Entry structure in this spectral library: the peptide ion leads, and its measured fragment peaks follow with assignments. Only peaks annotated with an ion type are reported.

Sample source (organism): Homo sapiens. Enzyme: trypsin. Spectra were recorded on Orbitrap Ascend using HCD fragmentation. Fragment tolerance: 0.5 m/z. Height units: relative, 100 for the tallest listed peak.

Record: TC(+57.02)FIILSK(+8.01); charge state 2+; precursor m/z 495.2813
120.1;40 imm. F, 137.1;45 y(1)-H2O, 155.1;21 y(1), 224.1;15 y(2)-H2O, 242.1;44 y(2), 262.0;38 b(2), 355.2;54 y(3), 356.3;8 y(3) M+1,
409.0;23 b(3), 468.3;46 y(4), 486.1;7 precursor-H2O++, 522.1;10 b(4), 581.4;39 y(5), 728.5;100 y(6), 888.6;23 y(7)
How sure: 99%

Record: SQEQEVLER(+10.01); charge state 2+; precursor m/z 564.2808
185.1;36 y(1), 199.0;16 b(2)-NH3, 216.1;34 b(2), 314.1;13 y(2), 427.2;24 y(3), 526.4;21 y(4), 555.5;17 precursor-H2O++, 655.4;29 y(5),
783.5;45 y(6), 912.5;100 y(7), 1023.5;13 y(8)-NH3
How sure: 99%

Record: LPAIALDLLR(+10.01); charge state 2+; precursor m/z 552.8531
183.2;20 a(2), 185.0;34 y(1), 211.1;27 b(2), 282.2;31 b(3), 367.2;13 a(4), 395.3;11 b(4), 411.2;17 y(3), 466.3;14 b(5),
496.3;70 y(9)++, 526.3;19 y(4), 544.1;12 precursor-H2O++, 561.4;43 b(6)-H2O, 639.5;33 y(5), 710.5;100 y(6), 823.6;88 y(7), 894.6;98 y(8),
895.6;10 y(8) M+1, 991.7;28 y(9)
How sure: 99%

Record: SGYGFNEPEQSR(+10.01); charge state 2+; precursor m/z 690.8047
136.1;51 imm. Y, 185.1;6 y(1), 272.1;6 y(2), 290.1;4 b(3)-H2O, 308.1;4 b(3), 347.1;4 b(4)-H2O, 365.0;10 b(4), 400.2;9 y(3),
484.2;6 a(5), 494.2;4 b(5)-H2O, 529.2;5 y(4), 608.2;16 b(6)-H2O, 626.3;100 y(5), 627.2;7 y(5) M+1, 681.8;3 precursor-H2O++, 737.4;8 y(6)-H2O or b(7)-H2O,
738.4;9 y(6)-NH3 or b(7)-NH3, 755.4;31 y(6), 756.5;3 y(6) M+1, 851.5;6 y(7)-H2O, 852.5;10 b(8), 869.5;61 y(7), 1016.5;18 y(8), 1055.4;3 y(9)-H2O,
1073.5;52 y(9), 1074.3;4 y(9) M+1
How sure: 99%

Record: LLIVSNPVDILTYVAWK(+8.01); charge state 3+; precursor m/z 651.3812
155.1;10 y(1), 159.0;11 imm. W, 199.1;58 a(2), 227.1;54 b(2), 340.3;34 b(3), 341.1;61 y(2), 412.2;32 y(3), 439.3;17 b(4),
508.3;8 b(5)-H2O, 511.3;37 y(4), 526.3;9 b(5), 622.4;33 b(6)-H2O, 640.5;52 b(6), 641.4;9 b(6) M+1, 657.0;16 y(11)++, 674.4;40 y(5),
775.5;91 y(6), 776.4;16 y(6) M+1, 888.6;62 y(7), 889.4;8 y(7) M+1, 951.6;26 b(9), 983.6;22 y(8)-H2O, 1001.7;22 y(8), 1116.6;100 y(9),
1117.6;17 y(9) M+1, 1312.7;19 y(11)
How sure: 90%
Runners-up: LIIVSNPVDILTYVAWK(+8.01) [5%]